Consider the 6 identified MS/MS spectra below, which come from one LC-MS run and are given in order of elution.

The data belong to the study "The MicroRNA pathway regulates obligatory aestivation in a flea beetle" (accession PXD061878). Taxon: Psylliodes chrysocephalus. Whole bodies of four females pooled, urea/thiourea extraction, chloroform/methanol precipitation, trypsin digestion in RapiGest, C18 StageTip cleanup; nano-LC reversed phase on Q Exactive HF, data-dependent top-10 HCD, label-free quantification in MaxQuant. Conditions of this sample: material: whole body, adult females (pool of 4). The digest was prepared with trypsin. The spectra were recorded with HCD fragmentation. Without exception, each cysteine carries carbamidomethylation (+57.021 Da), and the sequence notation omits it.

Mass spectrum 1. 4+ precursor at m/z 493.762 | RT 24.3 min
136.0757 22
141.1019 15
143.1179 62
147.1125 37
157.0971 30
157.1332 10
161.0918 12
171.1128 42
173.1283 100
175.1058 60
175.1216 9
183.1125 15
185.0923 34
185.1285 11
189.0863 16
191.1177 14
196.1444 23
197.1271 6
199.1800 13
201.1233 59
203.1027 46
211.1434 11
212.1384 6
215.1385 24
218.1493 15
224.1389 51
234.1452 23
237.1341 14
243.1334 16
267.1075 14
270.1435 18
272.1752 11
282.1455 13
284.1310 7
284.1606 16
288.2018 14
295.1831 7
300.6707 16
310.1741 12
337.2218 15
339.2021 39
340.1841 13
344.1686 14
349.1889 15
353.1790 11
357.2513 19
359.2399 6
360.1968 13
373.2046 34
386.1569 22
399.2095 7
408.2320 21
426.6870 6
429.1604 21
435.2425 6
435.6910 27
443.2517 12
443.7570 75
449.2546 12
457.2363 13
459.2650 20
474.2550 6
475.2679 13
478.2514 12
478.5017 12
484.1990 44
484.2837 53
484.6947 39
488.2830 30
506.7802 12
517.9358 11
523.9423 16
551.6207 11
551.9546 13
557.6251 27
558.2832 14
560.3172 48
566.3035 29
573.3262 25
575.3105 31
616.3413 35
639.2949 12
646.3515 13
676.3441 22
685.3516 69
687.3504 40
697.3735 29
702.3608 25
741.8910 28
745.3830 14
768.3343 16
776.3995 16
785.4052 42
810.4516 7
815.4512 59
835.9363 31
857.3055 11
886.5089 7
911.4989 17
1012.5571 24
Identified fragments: Y immonium = 136.08, a2 = 175.11, y1 = 175.12, b2-H2O = 185.09, b2 = 203.10, b3-H2O = 284.16, y6-H2O(2+) = 340.18, y6(2+) = 349.19, y3 = 360.20, y12(3+) = 457.24, y4 = 459.27, y9(2+) = 506.78, y14(3+) = 523.94, y15(3+) = 557.63, y5 = 560.32, y10-H2O(2+) = 566.30, y10(2+) = 575.31, y12-H2O(2+) = 676.34, y12(2+) = 685.35, y6 = 697.37, y13(2+) = 741.89, y14-H2O(2+) = 776.40, y14(2+) = 785.41, y7 = 810.45, y15(2+) = 835.94, y8 = 911.50, y9 = 1012.56
Matches:
1. TTVTSIGYHTTIHTVNAR (almost certain, 99%)
Chemical formula: C85H138N26O28
Explained intensity: 31%

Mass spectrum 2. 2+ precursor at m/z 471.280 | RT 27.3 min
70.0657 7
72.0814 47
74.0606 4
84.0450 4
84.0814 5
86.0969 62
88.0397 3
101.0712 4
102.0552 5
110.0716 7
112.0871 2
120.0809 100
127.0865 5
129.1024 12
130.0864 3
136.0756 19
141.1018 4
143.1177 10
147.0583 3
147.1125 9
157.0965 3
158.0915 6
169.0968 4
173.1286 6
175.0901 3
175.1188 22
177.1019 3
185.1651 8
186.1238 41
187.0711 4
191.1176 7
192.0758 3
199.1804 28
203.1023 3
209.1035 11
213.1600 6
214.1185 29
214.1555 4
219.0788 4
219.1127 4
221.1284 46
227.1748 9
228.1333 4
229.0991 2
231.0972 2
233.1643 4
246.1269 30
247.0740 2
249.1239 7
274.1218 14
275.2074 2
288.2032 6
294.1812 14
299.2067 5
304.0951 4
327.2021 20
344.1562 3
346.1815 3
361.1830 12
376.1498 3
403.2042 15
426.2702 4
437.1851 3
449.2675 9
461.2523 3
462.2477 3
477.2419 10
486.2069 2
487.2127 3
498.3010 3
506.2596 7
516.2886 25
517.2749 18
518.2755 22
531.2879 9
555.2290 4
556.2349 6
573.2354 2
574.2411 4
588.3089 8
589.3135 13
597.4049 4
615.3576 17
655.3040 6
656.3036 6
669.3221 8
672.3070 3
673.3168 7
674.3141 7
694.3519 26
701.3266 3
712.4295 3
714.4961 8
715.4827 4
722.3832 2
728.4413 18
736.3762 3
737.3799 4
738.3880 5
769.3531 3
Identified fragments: V immonium = 72.08, L/I immonium = 86.10, R-NH3 immonium = 112.09, y1-NH3 = 158.09, y1 = 175.12, a2 = 186.12, b2 = 214.12, internal-IGG = 228.13, a3 = 299.21, b3 = 327.20, y4 = 346.18, y5 = 403.20, b4 = 426.27, y6 = 516.29, y7 = 615.36, y8 = 728.44
Matches:
1. NVLVIGGGGR (almost certain, 99%)
Chemical formula: C40H72N14O12
Explained intensity: 32%

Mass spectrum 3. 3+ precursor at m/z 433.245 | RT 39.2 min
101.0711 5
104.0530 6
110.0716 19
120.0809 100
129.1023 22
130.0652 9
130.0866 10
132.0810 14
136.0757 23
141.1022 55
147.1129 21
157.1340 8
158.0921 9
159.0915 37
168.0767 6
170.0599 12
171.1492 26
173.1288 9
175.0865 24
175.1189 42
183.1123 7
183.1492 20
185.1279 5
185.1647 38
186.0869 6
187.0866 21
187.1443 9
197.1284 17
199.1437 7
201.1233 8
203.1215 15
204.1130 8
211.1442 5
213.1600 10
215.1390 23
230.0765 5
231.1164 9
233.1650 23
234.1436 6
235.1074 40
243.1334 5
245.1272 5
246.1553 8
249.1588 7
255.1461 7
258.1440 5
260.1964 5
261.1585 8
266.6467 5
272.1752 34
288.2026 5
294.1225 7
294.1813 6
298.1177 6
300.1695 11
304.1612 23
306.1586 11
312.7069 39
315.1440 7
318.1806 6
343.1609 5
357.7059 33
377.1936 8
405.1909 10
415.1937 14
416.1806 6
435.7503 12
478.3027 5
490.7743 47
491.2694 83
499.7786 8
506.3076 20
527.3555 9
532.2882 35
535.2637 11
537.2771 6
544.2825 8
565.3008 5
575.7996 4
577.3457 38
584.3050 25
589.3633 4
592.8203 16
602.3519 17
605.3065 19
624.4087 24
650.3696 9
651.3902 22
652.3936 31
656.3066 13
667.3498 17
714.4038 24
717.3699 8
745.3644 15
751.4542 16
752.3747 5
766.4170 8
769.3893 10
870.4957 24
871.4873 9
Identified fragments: Q immonium = 101.07, H immonium = 110.07, F immonium = 120.08, y1-NH3 = 158.09, W immonium = 159.09, y1 = 175.12, a2 = 272.18, y2 = 288.20, b2 = 300.17, y6(2+) = 357.71, y8(2+) = 435.75, y9-NH3(2+) = 491.27, y9(2+) = 499.78, y4 = 506.31, y5 = 577.35, y10-NH3(2+) = 584.31, y10(2+) = 592.82, y6 = 714.40, y8 = 870.50
Matches:
1. LWQGVHAAFLR (almost certain, 99%)
Chemical formula: C62H92N18O13
Explained intensity: 33%

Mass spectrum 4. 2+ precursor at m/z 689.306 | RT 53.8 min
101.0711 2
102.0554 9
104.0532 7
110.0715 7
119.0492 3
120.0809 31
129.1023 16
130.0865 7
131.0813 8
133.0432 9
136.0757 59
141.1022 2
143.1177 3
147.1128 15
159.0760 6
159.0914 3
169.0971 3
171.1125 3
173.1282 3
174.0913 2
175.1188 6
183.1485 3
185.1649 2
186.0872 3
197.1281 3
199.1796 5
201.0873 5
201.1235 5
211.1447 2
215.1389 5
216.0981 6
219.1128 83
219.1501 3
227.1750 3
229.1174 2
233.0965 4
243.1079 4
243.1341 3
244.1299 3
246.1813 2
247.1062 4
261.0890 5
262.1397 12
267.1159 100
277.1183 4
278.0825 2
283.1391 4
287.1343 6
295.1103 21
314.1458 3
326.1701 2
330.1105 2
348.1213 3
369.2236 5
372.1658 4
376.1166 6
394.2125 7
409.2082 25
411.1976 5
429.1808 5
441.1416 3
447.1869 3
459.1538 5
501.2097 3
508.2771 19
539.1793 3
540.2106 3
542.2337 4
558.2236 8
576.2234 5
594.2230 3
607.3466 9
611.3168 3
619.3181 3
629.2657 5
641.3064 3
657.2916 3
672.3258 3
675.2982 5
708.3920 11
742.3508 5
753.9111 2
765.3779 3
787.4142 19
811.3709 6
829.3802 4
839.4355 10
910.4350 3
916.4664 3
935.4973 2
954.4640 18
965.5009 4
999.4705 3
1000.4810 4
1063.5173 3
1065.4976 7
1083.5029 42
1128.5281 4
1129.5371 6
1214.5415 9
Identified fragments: E immonium = 102.06, M immonium = 104.05, F immonium = 120.08, y1-H2O = 129.10, y1-NH3 = 130.09, Y immonium = 136.08, y1 = 147.11, internal-TV-CO = 173.13, internal-TV = 201.12, internal-MT = 233.10, y2-H2O = 244.13, internal-ME = 261.09, y2 = 262.14, a2 = 267.12, b2 = 295.11, internal-DMT-H2O = 330.11, internal-DMT = 348.12, internal-MED = 376.12, y3 = 409.21, y4 = 508.28, b4 = 539.18, y5 = 607.35, y6 = 708.39, y7 = 839.44, y8 = 954.46, y9-H2O = 1065.50, y9 = 1083.50, y10 = 1214.54
Matches:
1. YMEDMTVVFDK (almost certain, 99%)
Chemical formula: C61H92N12O20S2
Explained intensity: 55%

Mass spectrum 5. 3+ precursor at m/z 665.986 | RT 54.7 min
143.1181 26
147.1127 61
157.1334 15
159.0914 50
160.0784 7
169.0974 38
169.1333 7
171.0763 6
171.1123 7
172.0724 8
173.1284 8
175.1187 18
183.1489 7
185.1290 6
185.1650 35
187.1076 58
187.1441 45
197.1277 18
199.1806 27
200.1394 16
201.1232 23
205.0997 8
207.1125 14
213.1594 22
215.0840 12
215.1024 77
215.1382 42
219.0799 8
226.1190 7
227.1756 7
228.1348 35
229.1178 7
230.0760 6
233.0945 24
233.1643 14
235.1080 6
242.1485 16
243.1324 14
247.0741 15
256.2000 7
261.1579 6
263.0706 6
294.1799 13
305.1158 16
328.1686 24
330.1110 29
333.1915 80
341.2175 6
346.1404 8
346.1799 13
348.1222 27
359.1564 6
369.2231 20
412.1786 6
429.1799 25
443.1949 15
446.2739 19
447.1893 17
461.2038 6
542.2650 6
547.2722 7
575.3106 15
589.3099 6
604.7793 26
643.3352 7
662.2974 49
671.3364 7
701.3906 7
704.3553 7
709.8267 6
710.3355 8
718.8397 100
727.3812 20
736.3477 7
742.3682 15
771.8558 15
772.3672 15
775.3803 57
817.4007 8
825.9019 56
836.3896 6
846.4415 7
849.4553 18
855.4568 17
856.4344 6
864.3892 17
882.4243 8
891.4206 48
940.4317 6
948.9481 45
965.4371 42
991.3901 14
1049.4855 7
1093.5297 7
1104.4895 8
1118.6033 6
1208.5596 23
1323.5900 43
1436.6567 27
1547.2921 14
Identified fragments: y1 = 147.11, W immonium = 159.09, a2 = 187.11, internal-TI-CO = 187.14, internal-TI-H2O = 197.13, internal-II-CO = 199.18, internal-ID-CO = 201.12, internal-MT-CO = 205.10, internal-MT-H2O = 215.08, b2 = 215.10, internal-TI = 215.14, internal-DM-CO = 219.08, internal-II = 227.18, internal-ID = 229.12, internal-MT = 233.09, internal-EI = 243.13, internal-DM = 247.07, internal-MTI-H2O = 328.17, internal-DMT-H2O = 330.11, y2 = 333.19, b3 = 346.14, internal-MTI = 346.18, internal-DMT = 348.12, internal-DDK = 359.16, b4-H2O = 429.18, y3 = 446.27, b4 = 447.19, internal-DMTI = 461.20, b5-H2O = 542.27, y8(2+) = 547.27, y4 = 575.31, y9(2+) = 604.78, y10(2+) = 662.30, y5 = 704.36, y11-H2O(2+) = 709.83, y11(2+) = 718.84, y12(2+) = 775.38, y13-NH3(2+) = 817.40, y13(2+) = 825.90, y6 = 864.39, y14-H2O(2+) = 882.42, y14(2+) = 891.42, y15-NH3(2+) = 940.43, y15(2+) = 948.95, y7 = 965.44, y8 = 1093.53, y9 = 1208.56, y10 = 1323.59, y11 = 1436.66
Matches:
1. VDMTIIDDKTCEEIWK (almost certain, 99%)
Chemical formula: C86H138N20O30S2
Explained intensity: 68%

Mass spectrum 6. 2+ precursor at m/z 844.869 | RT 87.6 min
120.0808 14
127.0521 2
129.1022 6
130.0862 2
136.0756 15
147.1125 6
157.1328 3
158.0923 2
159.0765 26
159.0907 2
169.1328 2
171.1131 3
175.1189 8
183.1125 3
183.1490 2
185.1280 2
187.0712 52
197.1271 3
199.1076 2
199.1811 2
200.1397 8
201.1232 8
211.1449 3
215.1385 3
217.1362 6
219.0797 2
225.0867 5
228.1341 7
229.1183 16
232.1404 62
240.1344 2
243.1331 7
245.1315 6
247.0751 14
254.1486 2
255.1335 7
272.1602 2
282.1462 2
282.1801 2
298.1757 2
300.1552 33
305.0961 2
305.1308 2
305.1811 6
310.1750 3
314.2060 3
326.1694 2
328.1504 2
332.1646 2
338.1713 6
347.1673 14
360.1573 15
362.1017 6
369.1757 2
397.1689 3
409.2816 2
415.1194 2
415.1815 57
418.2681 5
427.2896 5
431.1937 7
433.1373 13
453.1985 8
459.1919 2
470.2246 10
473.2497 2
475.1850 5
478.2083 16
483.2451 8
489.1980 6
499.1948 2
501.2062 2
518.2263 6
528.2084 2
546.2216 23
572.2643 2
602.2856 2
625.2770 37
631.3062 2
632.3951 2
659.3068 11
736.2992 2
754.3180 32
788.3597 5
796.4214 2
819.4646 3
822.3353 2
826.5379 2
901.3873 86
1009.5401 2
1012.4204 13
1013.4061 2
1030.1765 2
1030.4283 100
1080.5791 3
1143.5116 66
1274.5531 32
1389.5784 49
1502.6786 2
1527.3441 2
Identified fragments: F immonium = 120.08, internal-AL-CO = 157.13, y1-NH3 = 158.09, a2 = 159.08, y1 = 175.12, internal-AL = 185.13, b2 = 187.07, internal-LD-CO = 201.12, internal-LE-CO = 215.14, internal-ML-CO = 217.14, internal-DM-CO = 219.08, internal-LD = 229.12, y2 = 232.14, internal-LE = 243.13, internal-ML = 245.13, internal-DM = 247.08, a3 = 272.16, b3-H2O = 282.15, b3 = 300.16, y3 = 347.17, internal-LDM = 360.16, b4-H2O = 397.17, b4 = 415.18, internal-ALDM = 431.19, y4 = 478.21, internal-DMLE = 489.20, a5 = 518.23, b5-H2O = 528.21, b5 = 546.22, y9(2+) = 572.26, y5 = 625.28, b6 = 659.31, y6 = 754.32, y7 = 901.39, y8-H2O = 1012.42, y8-NH3 = 1013.41, y8 = 1030.43, y9 = 1143.51, y10 = 1274.55, y11 = 1389.58, y12 = 1502.68
Matches:
1. DALDMLEFEFMDGR (almost certain, 99%)
Chemical formula: C73H109N17O25S2
Explained intensity: 79%